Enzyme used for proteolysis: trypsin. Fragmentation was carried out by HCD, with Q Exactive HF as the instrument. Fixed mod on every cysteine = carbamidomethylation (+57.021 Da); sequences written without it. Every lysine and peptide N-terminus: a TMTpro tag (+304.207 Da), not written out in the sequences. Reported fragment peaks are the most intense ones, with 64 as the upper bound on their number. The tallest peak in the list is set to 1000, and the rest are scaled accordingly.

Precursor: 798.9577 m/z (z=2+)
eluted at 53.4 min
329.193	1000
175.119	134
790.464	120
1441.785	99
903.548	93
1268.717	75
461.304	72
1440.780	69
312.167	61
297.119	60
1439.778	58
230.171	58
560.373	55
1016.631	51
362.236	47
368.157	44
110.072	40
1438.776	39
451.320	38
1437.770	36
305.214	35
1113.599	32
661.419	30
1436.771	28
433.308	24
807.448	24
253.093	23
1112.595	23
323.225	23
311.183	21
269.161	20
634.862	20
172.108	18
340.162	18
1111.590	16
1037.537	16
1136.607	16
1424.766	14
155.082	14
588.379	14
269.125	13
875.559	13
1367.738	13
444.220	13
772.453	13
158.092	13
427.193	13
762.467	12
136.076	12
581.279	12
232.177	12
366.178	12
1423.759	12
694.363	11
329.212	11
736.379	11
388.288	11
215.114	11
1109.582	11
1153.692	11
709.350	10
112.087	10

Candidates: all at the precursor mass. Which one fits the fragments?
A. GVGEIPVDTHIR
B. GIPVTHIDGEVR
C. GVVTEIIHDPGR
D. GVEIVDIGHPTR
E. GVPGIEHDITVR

Choice C (GVVTEIIHDPGR). The number of matched b and y ions is 4 for A, 2 for B, 18 for C, 4 for D and 5 for E.

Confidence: confident
Peak labels:
175.12  y1 +R
329.19  y3 +PG
444.22  y4 +D
581.28  y5 +H
694.36  y6 +I
807.45  y7 +I
1037.54  y9 +TE
1136.61  y10 +V
362.24  b1 +G
461.30  b2 +V
560.37  b3 +V
661.42  b4 +T
790.46  b5 +E
903.55  b6 +I
1016.63  b7 +I
1153.69  b8 +H
1268.72  b9 +D
634.86  b9 2+
158.09  y1-NH3
215.11  y2-NH3
311.18  y3-H2O
312.17  y3-NH3
427.19  y4-NH3
772.45  b5-H2O
433.31  a2
762.47  a5
155.08  internal PG
253.09  internal HD
366.18  internal IHD
110.07  imm(H)
112.09  imm(R-NH3)
305.21  cleaved tag